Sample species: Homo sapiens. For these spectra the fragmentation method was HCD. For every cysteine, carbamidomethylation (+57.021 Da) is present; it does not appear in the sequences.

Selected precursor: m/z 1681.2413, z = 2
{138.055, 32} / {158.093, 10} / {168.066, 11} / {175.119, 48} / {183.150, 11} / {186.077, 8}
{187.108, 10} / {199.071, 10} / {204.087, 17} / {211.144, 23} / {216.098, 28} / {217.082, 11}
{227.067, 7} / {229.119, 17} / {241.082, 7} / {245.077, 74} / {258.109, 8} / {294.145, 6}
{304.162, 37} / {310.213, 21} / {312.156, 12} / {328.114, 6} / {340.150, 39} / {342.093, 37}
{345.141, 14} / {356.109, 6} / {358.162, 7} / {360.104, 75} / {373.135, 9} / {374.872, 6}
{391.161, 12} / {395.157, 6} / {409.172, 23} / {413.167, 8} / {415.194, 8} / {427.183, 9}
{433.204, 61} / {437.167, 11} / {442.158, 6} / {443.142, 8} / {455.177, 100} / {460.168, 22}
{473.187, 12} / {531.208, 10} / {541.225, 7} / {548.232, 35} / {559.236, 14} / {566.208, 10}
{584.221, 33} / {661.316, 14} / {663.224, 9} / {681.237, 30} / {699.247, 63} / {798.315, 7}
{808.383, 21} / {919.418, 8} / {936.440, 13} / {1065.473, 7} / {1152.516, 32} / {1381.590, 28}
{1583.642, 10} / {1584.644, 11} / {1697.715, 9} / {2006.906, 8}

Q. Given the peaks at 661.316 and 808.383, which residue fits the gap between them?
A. Here the gap is 147.067, a match for phenylalanine (F) with its residue mass of 147.068.

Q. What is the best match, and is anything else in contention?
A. (-17.03)-QDLDEDVSQEDVPLVISDGGDSEQFIDEER, probability 99%

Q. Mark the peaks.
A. 158.093: y1-NH3; 175.119: y1; 183.150: internal PL-CO; 187.108: internal VS; 199.071: a2; 211.144: internal PL; 216.098: internal SQ; 217.082: internal SE; 227.067: b2; 229.119: internal DL; 245.077: internal DE; 258.109: internal QE; 304.162: y2; 310.213: internal VPL; 312.156: a3; 340.150: b3; 342.093: internal DED-H2O; 345.141: internal SQE; 358.162: internal LDE; 360.104: internal DED; 373.135: internal QED; 415.194: y3-H2O; 427.183: a4; 433.204: y3; 437.167: b4-H2O; 455.177: b4; 460.168: internal SQED; 473.187: internal DLDE; 531.208: y4-NH3; 548.232: y4; 566.208: b5-H2O; 584.221: b5; 661.316: y5; 681.237: b6-H2O; 699.247: b6; 798.315: b7; 808.383: y6; 919.418: y7-NH3; 936.440: y7; 1152.516: y9; 1381.590: y12; 1583.642: y14; 1584.644: y14 M+1

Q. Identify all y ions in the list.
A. y1, y2, y3, y4, y5, y6, y7, y9, y12 and y14.

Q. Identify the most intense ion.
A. m/z 455.177, ion b4, the first 4 residues (QDLD), charge 1+.

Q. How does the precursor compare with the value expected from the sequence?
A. +1.2 ppm, based on a calculated m/z of 1681.2393.

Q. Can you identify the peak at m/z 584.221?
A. m/z 584.221 corresponds to b5, i.e. the first 5 residues (QDLDE), charge 1+.